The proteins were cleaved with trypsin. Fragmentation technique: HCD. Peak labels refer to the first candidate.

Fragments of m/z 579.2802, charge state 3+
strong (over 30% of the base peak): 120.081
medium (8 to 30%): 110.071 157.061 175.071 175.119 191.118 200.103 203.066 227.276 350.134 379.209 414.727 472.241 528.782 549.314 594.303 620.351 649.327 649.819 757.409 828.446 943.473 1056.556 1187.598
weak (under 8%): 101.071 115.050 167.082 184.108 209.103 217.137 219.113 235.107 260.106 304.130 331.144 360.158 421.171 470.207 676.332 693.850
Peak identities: y1 +R 175.119, y4 +NFL 549.314, y5 +A 620.351, y6 +H 757.409, y6++ 379.209, y7 +A 828.446, y7++ 414.727, y8 +D 943.473, y8++ 472.241, y9 +L 1056.556, y9++ 528.782, y10 +M 1187.598, y10++ 594.303, y12++ +AQ 693.850, b2 +SD 203.066, b3 +F 350.134, b4 +A 421.171, y11-H2O++ 649.327, y11-NH3++ 649.819, a2 175.071, internal FA-CO 191.118, internal AQ 200.103, internal AH 209.103, internal FA 219.113, internal QM 260.106, internal AQM 331.144, internal MLD 360.158, Q immonium 101.071, H immonium 110.071, F immonium 120.081
Hits:
- SDFAQMLDAHANFLR: confident, 99%
PTMs: none
Elemental formula: C76H114N22O23S
Theoretical neutral mass: 1734.8148 Da
Mass error: +2.3 ppm
Matched intensity: 88%
Measured neutral mass: 1734.819 Da
Stretches of unproven order: S1-D2, N12-L14